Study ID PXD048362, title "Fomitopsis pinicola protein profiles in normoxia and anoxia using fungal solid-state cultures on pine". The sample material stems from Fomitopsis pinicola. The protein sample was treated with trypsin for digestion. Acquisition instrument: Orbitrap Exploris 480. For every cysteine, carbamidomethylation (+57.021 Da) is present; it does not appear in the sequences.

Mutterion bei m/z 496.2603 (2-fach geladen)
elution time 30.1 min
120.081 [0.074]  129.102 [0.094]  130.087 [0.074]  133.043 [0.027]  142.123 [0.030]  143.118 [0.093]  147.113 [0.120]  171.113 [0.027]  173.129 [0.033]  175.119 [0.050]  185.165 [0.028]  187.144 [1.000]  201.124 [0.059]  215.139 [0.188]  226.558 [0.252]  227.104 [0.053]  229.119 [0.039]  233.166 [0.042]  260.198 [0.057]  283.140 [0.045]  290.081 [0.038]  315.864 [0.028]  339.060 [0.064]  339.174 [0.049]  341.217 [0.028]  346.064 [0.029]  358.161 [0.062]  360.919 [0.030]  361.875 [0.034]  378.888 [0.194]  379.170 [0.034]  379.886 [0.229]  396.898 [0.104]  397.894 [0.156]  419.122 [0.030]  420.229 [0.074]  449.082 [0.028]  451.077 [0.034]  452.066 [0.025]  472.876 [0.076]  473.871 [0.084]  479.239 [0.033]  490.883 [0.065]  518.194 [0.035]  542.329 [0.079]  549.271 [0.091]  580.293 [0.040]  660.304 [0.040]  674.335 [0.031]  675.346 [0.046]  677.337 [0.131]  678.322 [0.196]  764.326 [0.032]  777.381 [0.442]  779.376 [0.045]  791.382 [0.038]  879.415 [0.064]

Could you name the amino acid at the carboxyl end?
Lysine, K.

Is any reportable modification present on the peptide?
Modifications to report: none.

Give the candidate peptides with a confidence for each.
TIVEECLK (confident)

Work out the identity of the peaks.
129.10 → y1-H2O
130.09 → y1-NH3
133.04 → immonium C(cam)
147.11 → y1
187.14 → a2
201.12 → int. VE-CO
215.14 → b2
229.12 → int. VE
260.20 → y2
290.08 → int. EC
358.16 → int. VEE
419.12 → int. EEC
420.23 → y3
518.19 → int. VEEC
549.27 → y4
660.30 → y5-H2O
777.38 → y6

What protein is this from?
Cytochrome b5 heme-binding domain-containing protein (FOMPIDRAFT_1059777, S8FIT0, Fomitopsis schrenkii), residues 379 to 386.

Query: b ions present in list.
b2.

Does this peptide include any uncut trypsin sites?
None present.

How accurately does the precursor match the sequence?
Theoretical m/z 496.2601; mass error +0.5 ppm.